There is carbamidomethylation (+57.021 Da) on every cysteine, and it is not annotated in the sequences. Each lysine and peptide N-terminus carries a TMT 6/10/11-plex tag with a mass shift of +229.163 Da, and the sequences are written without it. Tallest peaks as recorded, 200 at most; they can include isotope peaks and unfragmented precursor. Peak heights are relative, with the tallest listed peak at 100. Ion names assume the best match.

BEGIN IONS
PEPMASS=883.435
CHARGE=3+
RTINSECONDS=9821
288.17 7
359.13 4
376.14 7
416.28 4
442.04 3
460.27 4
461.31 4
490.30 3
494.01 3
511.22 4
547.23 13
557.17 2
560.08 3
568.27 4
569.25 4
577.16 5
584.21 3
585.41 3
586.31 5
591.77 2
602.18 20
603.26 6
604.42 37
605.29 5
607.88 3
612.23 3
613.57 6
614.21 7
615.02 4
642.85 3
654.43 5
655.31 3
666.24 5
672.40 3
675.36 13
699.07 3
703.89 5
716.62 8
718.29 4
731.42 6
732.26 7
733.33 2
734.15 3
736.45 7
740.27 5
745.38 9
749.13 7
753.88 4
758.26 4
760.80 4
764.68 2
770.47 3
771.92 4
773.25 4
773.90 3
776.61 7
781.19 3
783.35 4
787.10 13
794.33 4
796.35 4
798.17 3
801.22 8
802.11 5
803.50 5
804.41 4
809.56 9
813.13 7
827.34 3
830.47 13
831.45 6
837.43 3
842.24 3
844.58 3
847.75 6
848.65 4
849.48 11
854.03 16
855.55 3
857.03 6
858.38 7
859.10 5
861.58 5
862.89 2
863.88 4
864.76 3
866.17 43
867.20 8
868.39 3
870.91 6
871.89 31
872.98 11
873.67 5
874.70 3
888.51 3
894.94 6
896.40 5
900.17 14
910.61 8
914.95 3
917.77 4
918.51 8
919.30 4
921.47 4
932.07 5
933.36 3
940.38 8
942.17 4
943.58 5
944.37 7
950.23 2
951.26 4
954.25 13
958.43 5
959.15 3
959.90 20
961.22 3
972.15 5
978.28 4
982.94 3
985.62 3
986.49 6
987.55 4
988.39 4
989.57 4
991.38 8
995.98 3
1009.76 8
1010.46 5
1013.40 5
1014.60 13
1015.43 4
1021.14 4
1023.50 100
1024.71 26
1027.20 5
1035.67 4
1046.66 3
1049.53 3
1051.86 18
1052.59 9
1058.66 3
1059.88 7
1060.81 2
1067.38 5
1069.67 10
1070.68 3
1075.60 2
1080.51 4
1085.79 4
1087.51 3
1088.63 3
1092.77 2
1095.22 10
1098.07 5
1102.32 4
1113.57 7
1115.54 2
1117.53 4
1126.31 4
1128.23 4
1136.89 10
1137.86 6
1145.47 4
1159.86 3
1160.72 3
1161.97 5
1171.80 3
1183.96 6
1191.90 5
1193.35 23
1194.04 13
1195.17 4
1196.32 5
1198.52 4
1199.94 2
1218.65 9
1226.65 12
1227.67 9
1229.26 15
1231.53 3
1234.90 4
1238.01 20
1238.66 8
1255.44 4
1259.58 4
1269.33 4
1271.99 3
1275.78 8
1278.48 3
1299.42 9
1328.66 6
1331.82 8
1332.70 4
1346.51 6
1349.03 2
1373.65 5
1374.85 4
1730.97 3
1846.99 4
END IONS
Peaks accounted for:
m/z 359.13: y3 +LAR
m/z 460.27: y4 +T
m/z 547.23: y5 +S
m/z 604.42: y6 +G
m/z 675.36: y7 +A
m/z 803.50: y8 +Q
m/z 918.51: y9 +D
m/z 740.27: b4
m/z 1113.57: b7 +NMQ
m/z 1226.65: b8 +I
m/z 1373.65: b9 +F
m/z 809.56: b11++ +N[+0.9840]E
m/z 866.17: b12++ +L
m/z 1051.86: b16++
m/z 1095.22: b17++ +S
m/z 1238.01: b20++ +TLA
m/z 1193.35: b19-H2O++
m/z 605.29: y6 13C
m/z 1227.67: b8 13C
m/z 1374.85: b9 13C
Putative peptide: AFEYNMQIFN[+0.9840]ELDQAGSTLAR
Certainty: fair

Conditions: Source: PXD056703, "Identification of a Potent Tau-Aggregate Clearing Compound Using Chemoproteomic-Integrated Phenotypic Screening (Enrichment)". The origin of the sample is Homo sapiens. Experimental condition: strain: SH-SY5Y; material: cell lysate; extract: streptavidin enrichment of probe-labelled proteins. Proteolytic enzyme: trypsin. Acquisition details: instrument Orbitrap Fusion Lumos, fragmentation CID. Fragment masses are of low resolution, good to about 0.5 m/z.